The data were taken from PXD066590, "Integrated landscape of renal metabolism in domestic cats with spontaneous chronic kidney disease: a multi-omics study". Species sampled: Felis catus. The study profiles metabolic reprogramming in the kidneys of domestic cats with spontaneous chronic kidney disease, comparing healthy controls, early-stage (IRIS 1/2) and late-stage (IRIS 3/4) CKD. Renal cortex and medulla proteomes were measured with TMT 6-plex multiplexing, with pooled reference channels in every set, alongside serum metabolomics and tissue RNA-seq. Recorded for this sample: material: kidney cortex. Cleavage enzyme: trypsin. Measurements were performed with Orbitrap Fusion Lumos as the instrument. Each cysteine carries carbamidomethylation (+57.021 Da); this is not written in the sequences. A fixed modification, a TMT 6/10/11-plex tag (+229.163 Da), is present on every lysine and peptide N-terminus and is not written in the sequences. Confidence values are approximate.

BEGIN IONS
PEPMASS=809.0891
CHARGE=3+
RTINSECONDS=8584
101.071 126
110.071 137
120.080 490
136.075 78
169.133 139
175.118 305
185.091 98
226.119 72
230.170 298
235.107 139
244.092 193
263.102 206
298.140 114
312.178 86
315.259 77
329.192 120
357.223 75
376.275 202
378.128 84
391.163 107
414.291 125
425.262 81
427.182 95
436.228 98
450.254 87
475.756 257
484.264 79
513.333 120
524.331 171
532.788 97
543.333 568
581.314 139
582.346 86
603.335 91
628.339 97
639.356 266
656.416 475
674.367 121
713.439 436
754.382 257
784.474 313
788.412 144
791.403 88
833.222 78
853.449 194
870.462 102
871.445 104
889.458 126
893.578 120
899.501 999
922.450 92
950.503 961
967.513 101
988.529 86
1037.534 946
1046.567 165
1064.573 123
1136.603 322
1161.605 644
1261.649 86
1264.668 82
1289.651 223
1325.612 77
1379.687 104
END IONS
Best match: ALELGADFDQVSPVDDVLHR
Conf.: 0.99
PTMs: only the fixed ones; Precursor mass error: -1.4 ppm; Explained intensity: 76%; Bond coverage: 18 of 19; Neutral mass: 2424.245 Da
Peak labels:
y1 +R: 175.118
y2 +H: 312.178
y3 +L: 425.262
y4 +V: 524.331
y5 +D: 639.356
y6 +D: 754.382
y7 +V: 853.449
y8 +P: 950.503
y8++: 475.756
y9 +S: 1037.534
y10 +V: 1136.603
y11 +Q: 1264.668
y12 +D: 1379.687
b2 +AL: 414.291
b3 +E: 543.333
b4 +L: 656.416
b5 +G: 713.439
b6 +A: 784.474
b7 +D: 899.501
b8 +F: 1046.567
b9 +D: 1161.605
b10 +Q: 1289.651
internal-SP: 185.091
internal-DF-CO: 235.107
internal-DQ: 244.092
internal-DF: 263.102
internal-DFD: 378.128
internal-FDQ: 391.163
internal-PVDD: 427.182
immonium Q: 101.071
immonium H: 110.071
immonium F: 120.080
whole tag: 230.170